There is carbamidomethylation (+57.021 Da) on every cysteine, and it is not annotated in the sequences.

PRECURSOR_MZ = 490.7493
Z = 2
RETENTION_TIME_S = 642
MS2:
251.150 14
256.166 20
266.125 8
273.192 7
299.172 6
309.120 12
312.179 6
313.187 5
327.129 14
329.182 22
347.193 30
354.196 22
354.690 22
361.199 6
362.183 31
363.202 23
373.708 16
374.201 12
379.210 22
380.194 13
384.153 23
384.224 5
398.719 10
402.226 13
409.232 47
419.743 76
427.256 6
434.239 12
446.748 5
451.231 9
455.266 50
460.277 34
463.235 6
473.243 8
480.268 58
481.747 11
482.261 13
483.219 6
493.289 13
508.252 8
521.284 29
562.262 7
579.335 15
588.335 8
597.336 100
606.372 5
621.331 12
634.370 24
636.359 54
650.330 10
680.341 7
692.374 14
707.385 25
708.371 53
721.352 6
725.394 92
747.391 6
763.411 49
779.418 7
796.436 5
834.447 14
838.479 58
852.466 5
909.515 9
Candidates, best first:
1. ESQGVAPHR - 0.99
Modified residues: none | Formula: C40H65N15O14 | Theoretical neutral mass: 979.4835 Da | Precursor error: +0.5 ppm | Explained intensity: 19% | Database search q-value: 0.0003 | Measured neutral mass: 979.484 Da
Ions assigned:
- y(2), 312.179
- b(3)-H2O, 327.129
- y(7)-NH3^2, 374.201
- b(4)-H2O, 384.153
- y(3), 409.232
- y(4), 480.268
- prec-H2O^2, 481.747
- b(5)-H2O, 483.219
- y(5), 579.335
- y(6), 636.359
- y(7)-NH3, 747.391

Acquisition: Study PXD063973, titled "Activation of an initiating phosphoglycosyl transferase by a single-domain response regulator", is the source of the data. Taxonomy: Myxococcus xanthus DK 1622. Recorded for this sample: strain: DK1622 background; material: cells. Peptides were generated by digestion with trypsin. Which instrument and fragmentation? Orbitrap Exploris 480 and HCD.